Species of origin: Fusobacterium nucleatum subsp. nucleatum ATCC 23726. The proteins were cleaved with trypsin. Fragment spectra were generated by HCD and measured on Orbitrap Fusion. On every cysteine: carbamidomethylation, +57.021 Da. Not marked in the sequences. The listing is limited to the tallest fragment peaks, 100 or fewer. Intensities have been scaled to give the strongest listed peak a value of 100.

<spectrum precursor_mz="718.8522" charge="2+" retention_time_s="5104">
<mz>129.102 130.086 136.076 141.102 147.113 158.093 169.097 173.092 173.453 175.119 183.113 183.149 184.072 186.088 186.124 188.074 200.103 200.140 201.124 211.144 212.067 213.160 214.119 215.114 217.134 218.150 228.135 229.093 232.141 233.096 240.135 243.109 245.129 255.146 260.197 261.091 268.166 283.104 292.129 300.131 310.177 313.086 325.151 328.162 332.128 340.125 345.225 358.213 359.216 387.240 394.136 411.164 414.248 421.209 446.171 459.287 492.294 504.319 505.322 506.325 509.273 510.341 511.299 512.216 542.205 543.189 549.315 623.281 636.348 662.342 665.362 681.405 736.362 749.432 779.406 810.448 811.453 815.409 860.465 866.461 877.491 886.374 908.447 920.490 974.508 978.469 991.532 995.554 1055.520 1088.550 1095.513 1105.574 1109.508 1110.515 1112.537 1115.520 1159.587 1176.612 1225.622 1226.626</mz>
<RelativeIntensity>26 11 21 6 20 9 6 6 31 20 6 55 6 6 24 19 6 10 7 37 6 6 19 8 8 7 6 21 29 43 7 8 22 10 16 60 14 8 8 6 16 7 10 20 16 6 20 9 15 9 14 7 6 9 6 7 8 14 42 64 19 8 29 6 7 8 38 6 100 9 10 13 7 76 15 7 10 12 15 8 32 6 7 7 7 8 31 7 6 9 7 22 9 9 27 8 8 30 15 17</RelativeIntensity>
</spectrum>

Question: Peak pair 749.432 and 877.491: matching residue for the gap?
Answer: Gap: 128.059 | Match: glutamine (Q) | Residue mass: 128.059

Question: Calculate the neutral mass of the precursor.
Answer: Taking the proton mass 1.00728 off the m/z and then multiplying by 2 gives 1435.690 Da.

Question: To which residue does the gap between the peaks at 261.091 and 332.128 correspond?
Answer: Subtraction gives 71.037, which matches the residue mass of alanine (A) (71.037).

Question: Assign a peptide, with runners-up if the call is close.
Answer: MEANNQLSGFLGR [99%]

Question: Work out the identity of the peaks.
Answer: y1-NH3 (158.09); y1 (175.12); y2-NH3 (215.11); y2 (232.14); a2 (233.10); b2 (261.09); internal-SGF (292.13); internal-ANN (300.13); b3 (332.13); y3 (345.23); b4 (446.17); y4 (492.29); b5-H2O (542.21); b5-NH3 (543.19); y5 (549.32); y6 (636.35); y7 (749.43); y8-NH3 (860.47); y8 (877.49); y9-NH3 (974.51); y9 (991.53); y10-NH3 (1088.55); y10 (1105.57); y11-NH3 (1159.59); y11 (1176.61)
Another precursor seems to contribute: LPLGFENGVAQYK (2+), giving y1 (147.11); b2 (211.14); y2 (310.18); y4 (509.27); y6 (665.36); y7 (779.41); y8 (908.45); y9 (1055.52); y10 (1112.54); y11 (1225.62)